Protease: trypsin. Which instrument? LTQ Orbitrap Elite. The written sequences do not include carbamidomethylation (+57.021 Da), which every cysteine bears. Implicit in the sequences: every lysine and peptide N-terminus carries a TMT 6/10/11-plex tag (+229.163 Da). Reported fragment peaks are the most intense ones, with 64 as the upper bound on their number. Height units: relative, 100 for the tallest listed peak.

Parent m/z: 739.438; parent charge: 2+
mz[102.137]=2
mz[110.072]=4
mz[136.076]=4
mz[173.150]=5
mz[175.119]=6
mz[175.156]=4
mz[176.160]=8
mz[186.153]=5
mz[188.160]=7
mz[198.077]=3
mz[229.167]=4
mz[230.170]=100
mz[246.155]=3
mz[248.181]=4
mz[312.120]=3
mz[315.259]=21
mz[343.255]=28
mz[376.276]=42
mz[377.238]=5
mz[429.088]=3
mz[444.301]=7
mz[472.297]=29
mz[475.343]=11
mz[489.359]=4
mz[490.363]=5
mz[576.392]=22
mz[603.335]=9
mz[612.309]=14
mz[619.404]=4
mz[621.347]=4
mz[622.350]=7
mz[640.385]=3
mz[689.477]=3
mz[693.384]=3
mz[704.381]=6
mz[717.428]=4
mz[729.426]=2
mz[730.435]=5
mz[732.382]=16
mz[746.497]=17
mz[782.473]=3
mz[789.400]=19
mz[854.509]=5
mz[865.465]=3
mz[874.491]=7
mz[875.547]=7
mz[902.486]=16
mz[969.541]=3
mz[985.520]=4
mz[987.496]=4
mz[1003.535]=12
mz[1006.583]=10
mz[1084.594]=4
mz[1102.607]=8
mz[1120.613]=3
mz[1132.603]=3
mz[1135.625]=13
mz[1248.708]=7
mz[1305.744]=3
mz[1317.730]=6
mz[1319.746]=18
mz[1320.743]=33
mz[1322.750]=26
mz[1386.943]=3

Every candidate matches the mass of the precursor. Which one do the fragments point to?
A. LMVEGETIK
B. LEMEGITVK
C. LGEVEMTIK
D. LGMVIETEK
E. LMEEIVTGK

Answer: B
How many b and y ions match? 5 for A, 16 for B, 5 for C, 4 for D and 8 for E.

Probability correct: 0.99
Ions assigned: cleaved tag (230.170), y1 (376.276), b2 (472.297), b1 (343.255), y3 (576.392), a1 (315.259), b5 (789.400), y5 (746.497), b4 (732.382), b6 (902.486), y8 (1135.625), b7 (1003.535), y2 (475.343), y7 (1006.583), b3 (603.335), b8 (1102.607), y6 (875.547), a6 (874.491), a2 (444.301), a4 (704.381), precursor-H2O^2 (730.435), b8-H2O (1084.594), b7-H2O (985.520), y4 (689.477)